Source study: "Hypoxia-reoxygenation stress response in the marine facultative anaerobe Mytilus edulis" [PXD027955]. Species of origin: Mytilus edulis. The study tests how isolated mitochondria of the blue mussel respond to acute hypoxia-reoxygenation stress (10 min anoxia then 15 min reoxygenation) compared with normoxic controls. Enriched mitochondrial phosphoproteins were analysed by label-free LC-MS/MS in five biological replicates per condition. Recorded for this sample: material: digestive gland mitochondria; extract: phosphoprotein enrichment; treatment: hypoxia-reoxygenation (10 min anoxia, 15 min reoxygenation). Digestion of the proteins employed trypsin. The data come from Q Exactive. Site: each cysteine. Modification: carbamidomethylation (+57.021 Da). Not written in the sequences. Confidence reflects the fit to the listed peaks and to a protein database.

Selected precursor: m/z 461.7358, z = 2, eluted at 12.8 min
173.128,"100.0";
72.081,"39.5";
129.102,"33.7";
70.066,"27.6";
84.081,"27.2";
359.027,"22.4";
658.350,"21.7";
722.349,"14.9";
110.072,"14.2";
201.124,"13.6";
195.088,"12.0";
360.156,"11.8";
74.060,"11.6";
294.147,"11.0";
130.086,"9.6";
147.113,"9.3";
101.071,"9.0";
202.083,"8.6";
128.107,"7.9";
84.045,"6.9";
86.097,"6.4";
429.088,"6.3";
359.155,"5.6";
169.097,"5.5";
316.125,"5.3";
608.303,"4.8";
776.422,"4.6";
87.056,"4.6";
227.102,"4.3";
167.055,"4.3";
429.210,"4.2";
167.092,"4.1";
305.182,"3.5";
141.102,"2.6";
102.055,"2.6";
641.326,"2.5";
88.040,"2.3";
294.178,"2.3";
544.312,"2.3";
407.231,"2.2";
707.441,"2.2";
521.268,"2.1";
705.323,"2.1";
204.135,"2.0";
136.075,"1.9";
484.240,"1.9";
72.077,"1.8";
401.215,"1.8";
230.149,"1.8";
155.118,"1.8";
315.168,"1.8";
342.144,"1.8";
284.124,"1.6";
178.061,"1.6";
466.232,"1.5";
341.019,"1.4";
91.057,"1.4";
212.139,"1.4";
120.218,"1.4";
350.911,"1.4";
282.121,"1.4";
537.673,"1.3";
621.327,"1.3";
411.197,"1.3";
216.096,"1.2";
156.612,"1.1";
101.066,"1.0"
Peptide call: TVNSNIM(ox)K, firm
PTMs: oxidation on M7
Formula: C37H67N11O14S
Monoisotopic mass: 921.4590 Da
Precursor error: -2.1 ppm
Bond coverage: 6 of 7
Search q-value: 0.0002
Taxon: Mytilus edulis
Measured neutral mass: 921.457 Da
Order not shown by the fragments: T1-V2
Annotated peaks:
| m/z | ion |
|---|---|
| 147.11 | y1 |
| 294.15 | y2 |
| 407.23 | y3 |
| 521.27 | y4 |
| 608.30 | y5 |
| 722.35 | y6 |
| 201.12 | b2 |
| 315.17 | b3 |
| 129.10 | y1-H2O |
| 130.09 | y1-NH3 |
| 230.15 | y2-CH4SO |
| 658.35 | y6-CH4SO |
| 705.32 | y6-NH3 |
| 74.06 | a1 |
| 173.13 | a2 |
| 202.08 | internal NS |
| 316.13 | internal NSN |
| 429.21 | internal NSNI |
| 72.08 | V immonium |
| 84.08 | K-NH3 immonium |
| 86.10 | L/I immonium |
| 87.06 | N immonium |